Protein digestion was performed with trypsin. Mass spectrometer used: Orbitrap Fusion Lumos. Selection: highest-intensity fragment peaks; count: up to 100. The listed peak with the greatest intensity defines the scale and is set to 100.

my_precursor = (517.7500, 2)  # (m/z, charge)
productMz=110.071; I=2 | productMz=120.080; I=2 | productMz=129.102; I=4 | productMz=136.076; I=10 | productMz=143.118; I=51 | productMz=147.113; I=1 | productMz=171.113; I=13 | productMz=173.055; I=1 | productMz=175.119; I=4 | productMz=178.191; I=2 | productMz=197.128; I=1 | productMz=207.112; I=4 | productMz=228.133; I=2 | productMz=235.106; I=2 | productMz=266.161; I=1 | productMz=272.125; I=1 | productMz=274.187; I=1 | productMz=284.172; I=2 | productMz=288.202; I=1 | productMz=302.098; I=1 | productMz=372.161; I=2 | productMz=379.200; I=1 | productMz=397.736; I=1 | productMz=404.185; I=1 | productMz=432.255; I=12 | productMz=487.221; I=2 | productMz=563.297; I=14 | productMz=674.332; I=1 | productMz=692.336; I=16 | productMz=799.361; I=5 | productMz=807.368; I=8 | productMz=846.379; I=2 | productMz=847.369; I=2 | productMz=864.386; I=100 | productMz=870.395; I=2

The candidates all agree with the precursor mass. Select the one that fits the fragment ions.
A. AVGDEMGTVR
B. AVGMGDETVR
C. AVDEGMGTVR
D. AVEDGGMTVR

A; AVGDEMGTVR.

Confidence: 99%
Peaks accounted for: a2 = 143.12 | b2 = 171.11 | GD internal = 173.06 | y1 = 175.12 | b3 = 228.13 | VGD internal = 272.13 | y2 = 274.19 | GDE internal = 302.10 | y7^2 = 404.19 | y4 = 432.26 | y5 = 563.30 | y6-H2O = 674.33 | y6 = 692.34 | y7 = 807.37 | y8-H2O = 846.38 | y8-NH3 = 847.37 | y8 = 864.39